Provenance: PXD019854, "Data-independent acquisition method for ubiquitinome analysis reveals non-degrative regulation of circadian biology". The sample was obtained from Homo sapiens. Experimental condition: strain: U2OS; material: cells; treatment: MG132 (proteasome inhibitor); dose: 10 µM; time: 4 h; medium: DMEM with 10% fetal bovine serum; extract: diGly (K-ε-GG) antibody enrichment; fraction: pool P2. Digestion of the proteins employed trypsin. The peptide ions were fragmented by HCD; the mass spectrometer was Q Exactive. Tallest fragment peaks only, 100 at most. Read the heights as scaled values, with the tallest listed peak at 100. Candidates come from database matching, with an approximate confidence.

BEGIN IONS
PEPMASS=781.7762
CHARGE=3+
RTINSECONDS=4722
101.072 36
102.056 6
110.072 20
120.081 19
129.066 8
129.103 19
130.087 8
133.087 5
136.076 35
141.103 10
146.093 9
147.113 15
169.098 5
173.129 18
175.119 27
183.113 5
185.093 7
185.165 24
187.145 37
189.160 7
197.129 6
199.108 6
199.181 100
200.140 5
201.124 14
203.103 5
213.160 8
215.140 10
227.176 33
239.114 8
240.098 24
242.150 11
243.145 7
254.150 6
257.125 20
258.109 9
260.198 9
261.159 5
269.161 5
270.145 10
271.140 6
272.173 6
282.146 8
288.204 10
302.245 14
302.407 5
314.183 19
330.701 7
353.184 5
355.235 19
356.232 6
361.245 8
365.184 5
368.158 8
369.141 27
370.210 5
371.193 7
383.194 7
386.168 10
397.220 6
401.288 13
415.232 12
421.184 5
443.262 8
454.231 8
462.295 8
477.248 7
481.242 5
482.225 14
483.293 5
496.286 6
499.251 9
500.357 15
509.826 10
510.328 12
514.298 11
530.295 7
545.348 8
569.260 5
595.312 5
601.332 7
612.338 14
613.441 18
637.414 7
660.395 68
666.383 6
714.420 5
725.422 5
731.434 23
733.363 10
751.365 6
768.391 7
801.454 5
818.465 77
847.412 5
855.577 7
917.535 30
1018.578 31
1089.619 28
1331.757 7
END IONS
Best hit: LIQQELSSLK[+114.0429]ATVSAPTTTLK - high, 99%
Modified residues: a diglycine remnant of ubiquitin on K10; Molecular formula: C102H179N27O35; Precursor error: +0.5 ppm; Matched intensity: 49%; From protein: AP-4 complex subunit epsilon-1 (AP4E1, Q9UPM8); Measured neutral mass: 2342.307 Da; Order taken from the database: S7-L9, P16-T17
Assignments:
147.11,y1
260.20,y2
361.25,y3
462.30,y4
660.40,y6
330.70,y6^2
731.43,y7
818.47,y8
917.54,y9
1018.58,y10
1089.62,y11
1331.76,y12
666.38,y12^2
227.18,b2
355.24,b3
483.29,b4
612.34,b5
725.42,b6
129.10,y1-H2O
130.09,y1-NH3
595.31,b5-NH3
199.18,a2
270.15,internal APT
353.18,internal QEL-H2O
368.16,internal QQE-H2O
370.21,internal IQQ
371.19,internal QEL
386.17,internal QQE
397.22,internal K[+114.0429]AT-H2O
415.23,internal K[+114.0429]AT
443.26,internal SLK[+114.0429]
499.25,internal IQQE
514.30,internal SLK[+114.0429]A
530.30,internal SSLK[+114.0429]
101.07,imm(Q)
102.06,imm(E)